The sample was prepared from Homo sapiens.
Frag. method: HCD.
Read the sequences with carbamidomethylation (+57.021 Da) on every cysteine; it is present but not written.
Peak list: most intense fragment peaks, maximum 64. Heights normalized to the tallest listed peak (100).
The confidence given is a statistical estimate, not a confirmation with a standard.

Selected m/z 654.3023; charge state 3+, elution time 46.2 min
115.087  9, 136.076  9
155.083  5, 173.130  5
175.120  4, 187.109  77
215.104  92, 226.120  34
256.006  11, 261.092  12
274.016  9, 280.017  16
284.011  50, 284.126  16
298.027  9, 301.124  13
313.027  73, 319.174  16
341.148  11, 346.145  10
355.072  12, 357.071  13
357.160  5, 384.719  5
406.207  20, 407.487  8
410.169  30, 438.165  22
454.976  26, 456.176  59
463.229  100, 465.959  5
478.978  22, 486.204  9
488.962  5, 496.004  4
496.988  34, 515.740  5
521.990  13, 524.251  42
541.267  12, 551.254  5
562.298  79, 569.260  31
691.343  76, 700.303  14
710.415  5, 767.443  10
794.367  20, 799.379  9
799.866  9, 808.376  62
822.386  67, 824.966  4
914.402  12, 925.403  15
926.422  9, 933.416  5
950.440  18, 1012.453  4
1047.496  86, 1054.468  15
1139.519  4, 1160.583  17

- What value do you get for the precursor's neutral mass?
  Mass (neutral) 1959.885 Da, computed as (m/z − 1.00728) × 3.

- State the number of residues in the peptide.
  Peptide length = 19 residues.

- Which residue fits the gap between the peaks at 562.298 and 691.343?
  Here the gap is 129.045, a match for glutamate (E) with its residue mass of 129.043.

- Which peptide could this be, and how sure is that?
  - DVMPGEGDLPQMEVGSGSR | firm

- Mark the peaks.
  155.083: internal PG, 175.120: y(1), 187.109: a(2), 215.104: b(2), 226.120: internal PQ, 261.092: internal ME, 284.126: internal PGE, 319.174: y(3), 341.148: internal PGEG, 346.145: b(3), 357.160: internal PQM, 406.207: y(4), 456.176: internal PGEGD, 463.229: y(5), 486.204: internal PQME, 515.740: y(10)-NH3++, 524.251: y(10)++, 562.298: y(6), 569.260: internal PGEGDL, 691.343: y(7), 799.379: y(16)-H2O++, 799.866: y(16)-NH3++, 808.376: y(16)++, 822.386: y(8), 914.402: b(9), 933.416: y(9)-NH3, 950.440: y(9), 1047.496: y(10), 1139.519: b(11), 1160.583: y(11)

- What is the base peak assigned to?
  mz=463.229; ion=y(5); description=the last 5 residues (GSGSR), charge 1+

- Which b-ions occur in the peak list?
  b2, b3, b9 and b11.

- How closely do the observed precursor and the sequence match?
  The m/z calculates to 654.2962, so the error is +9.4 ppm.

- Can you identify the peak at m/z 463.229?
  At m/z 463.229: y(5), corresponding to the last 5 residues (GSGSR), charge 1+.